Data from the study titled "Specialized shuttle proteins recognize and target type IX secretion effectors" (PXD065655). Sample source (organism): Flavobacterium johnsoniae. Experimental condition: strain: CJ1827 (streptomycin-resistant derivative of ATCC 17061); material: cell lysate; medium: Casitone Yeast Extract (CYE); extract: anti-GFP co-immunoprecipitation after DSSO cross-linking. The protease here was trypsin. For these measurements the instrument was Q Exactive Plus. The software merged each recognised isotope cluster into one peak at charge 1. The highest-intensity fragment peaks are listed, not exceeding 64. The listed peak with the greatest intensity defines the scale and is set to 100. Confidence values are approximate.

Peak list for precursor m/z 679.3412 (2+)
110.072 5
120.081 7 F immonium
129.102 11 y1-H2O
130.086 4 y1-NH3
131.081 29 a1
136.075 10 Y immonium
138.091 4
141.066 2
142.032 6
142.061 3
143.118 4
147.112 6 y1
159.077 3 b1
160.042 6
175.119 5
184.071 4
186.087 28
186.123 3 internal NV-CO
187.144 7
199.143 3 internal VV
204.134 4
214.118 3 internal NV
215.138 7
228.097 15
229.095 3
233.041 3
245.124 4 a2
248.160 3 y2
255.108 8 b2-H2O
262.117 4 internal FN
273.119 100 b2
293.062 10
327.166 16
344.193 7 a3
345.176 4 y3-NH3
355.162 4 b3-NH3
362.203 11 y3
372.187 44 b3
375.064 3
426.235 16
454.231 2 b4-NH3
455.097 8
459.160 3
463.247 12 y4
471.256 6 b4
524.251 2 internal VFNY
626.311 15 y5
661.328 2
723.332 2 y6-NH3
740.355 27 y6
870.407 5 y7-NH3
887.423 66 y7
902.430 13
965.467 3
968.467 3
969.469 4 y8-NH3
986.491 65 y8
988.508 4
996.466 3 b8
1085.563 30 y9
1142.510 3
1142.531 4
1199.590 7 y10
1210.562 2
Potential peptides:
* [+57.0215]-TNVVFNYTNTK, 85%
PTMs: carbamidomethylation on the N-terminus; Formula: C60H92N16O20; Theoretical neutral mass: 1356.6674 Da; Matched intensity: 73%; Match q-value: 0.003; From protein: SusC-like TonB-dependent receptor (Fjoh_0403, A5FMY7); Position in protein: 376-386